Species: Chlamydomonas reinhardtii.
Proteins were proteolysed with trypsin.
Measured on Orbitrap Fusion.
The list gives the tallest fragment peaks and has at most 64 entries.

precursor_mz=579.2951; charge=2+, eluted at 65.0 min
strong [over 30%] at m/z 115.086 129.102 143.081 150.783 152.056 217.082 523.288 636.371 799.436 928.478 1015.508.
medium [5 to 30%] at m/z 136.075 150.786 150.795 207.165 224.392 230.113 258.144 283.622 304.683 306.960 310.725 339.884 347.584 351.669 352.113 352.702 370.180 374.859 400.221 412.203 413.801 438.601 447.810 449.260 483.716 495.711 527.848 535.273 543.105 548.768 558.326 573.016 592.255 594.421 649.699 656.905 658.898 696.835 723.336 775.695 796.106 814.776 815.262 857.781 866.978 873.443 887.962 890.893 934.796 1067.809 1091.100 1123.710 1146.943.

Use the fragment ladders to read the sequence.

Charge 2+ and m/z 579.2951 put the neutral mass of the precursor at 1156.576 Da.

y-ion series, C-terminus onward, starting at 19.018 (water plus a proton):
y? 523.288: +504.270 = an open gap
y? 636.371: +113.083 = L/I
y? 799.436: +163.065 = Y
y? 928.478: +129.042 = E
y? 1015.508: +87.030 = S
Remaining mass between the last y ion and MH+: 142.07 = a gap consistent with A + A

The b series is read from the N-terminus and starts from a proton (1.007):
b2 143.081: +142.074 = a gap consistent with A + A
b3 230.113: +87.032 = S

Sequence with mass gaps: <142.074>SEYL<504.270>. Leu and Ile weigh the same, so both are written L.

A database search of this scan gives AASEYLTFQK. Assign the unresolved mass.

The gap of 142.074 is AA, calculated 142.074.
The gap of 504.270 is TFQK, calculated 504.270.
Its calculated mass is 1156.576 Da, and the precursor gives 1156.576.

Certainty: secure, 99%
Annotation: y(4) 523.288, y(6) 799.436, y(8) 1015.508, y(5) 636.371, a(2) 115.086, b(2) 143.081, y(7) 928.478, y(1)-H2O 129.102, imm(Y) 136.075, b(3) 230.113, y(6)²⁺ 400.221, y(2)-NH3 258.144